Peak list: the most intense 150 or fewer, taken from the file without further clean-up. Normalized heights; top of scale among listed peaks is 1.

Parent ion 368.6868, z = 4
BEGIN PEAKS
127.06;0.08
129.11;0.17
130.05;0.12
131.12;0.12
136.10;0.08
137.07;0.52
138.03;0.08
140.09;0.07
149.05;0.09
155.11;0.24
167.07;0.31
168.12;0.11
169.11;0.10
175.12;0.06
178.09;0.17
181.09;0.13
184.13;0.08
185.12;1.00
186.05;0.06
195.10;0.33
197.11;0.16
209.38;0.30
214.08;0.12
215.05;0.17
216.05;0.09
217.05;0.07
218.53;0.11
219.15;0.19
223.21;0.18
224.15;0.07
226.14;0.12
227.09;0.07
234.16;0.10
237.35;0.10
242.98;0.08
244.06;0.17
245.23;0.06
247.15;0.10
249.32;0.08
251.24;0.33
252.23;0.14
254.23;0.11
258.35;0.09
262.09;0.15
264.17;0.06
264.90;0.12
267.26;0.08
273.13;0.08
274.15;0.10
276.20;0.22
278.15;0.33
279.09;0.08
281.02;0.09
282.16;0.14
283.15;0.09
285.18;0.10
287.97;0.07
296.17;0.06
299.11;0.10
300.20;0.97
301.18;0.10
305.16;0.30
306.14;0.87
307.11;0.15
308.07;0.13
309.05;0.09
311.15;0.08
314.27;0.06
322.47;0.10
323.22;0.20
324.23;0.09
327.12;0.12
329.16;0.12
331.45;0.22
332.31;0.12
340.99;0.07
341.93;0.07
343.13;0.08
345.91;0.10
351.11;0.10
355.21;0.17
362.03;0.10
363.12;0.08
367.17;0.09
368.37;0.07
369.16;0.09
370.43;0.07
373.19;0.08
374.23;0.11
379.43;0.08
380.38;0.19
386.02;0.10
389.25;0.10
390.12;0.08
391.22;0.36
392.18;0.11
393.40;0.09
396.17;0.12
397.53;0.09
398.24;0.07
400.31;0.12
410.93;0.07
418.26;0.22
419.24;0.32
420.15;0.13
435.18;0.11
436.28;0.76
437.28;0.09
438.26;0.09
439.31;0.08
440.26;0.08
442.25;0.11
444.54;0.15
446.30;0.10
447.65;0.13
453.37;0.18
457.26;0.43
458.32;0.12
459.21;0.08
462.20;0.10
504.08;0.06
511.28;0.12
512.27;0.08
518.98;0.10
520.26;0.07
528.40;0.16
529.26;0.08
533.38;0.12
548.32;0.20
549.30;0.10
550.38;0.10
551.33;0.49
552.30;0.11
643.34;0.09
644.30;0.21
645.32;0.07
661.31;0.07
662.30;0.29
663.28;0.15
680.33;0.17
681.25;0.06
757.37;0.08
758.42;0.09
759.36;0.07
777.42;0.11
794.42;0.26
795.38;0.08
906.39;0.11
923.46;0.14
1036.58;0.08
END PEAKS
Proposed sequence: LQGHLENEDK(+8.01)DR(+10.01)
Match confidence: very high
Modifications: a heavy SILAC label on K10 and a heavy SILAC label on R12 | Intensity explained: 24% | Protein: Biotin--protein ligase (HLCS, P50747) | Residues: 303-314 | Residues the ladder does not order: L1-G3, H4-L5, D9-K10
Peak identities:
  167.07 y1-H2O
  185.12 y1
  282.16 b3-NH3 or y2-H2O
  299.11 b3
  300.20 y2
  418.26 b4-H2O or y3-H2O
  419.24 b4-NH3 or y3-NH3
  436.28 y3 or b4
  518.98 y8 2+ or b9 2+
  551.33 y4
  552.30 y4 iso1
  644.30 b11 2+
  680.33 y5
  681.25 y5 iso1
  794.42 y6
  795.38 y6 iso1
  923.46 y7

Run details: Organism of origin: Homo sapiens. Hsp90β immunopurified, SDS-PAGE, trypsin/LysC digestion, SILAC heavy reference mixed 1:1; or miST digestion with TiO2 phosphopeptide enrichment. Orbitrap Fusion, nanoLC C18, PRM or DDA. What were the spectra measured on? Orbitrap Fusion. Fragments were measured at unit resolution, so match them within 0.5 m/z.